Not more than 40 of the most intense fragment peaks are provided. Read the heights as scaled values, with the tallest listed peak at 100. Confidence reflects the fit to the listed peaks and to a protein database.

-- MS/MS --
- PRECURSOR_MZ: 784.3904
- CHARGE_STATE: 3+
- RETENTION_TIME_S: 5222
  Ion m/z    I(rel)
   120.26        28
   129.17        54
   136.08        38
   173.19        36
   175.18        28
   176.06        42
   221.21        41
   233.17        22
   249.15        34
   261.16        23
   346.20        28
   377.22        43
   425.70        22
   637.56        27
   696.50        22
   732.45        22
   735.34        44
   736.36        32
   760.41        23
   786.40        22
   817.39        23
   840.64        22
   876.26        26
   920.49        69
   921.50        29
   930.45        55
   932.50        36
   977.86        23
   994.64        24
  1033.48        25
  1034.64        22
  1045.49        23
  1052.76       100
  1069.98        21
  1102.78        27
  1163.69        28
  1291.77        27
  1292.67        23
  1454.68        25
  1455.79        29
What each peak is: 175.18 (y1); 735.34 (y7); 920.49 (y9); 1033.48 (y10); 1291.77 (y12); 1454.68 (y13); 930.45 (y16²⁺); 994.64 (y17²⁺); 1102.78 (y19²⁺); 249.15 (b2); 637.56 (y12-H2O²⁺); 346.20 (b3-H2O); 221.21 (a2); 136.08 (Imm-Y); 921.50 (y9 13C); 1292.67 (y12 13C)
Top candidate: FTDEYQLYEELGKGAFSVVR
Conf.: likely
Could also be: FTDEYQLYEEIGKGAFSVVR (long shot)
Mass alone cannot separate the I and L versions.
Measured neutral mass: 2350.149 Da

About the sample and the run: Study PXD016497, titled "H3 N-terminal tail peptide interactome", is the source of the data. The sample originates from Xenopus laevis. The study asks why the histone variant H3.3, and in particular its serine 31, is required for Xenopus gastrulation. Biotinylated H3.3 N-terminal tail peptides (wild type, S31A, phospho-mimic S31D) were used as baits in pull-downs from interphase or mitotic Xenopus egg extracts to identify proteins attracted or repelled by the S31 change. Sample conditions: material: egg extract; extract: biotinylated H3.3 N-terminal tail peptide pull-down, streptavidin beads. The protease here was trypsin. Note that the data were acquired on Orbitrap Fusion with HCD fragmentation. The fragment scans are low resolution (about ±0.5 m/z).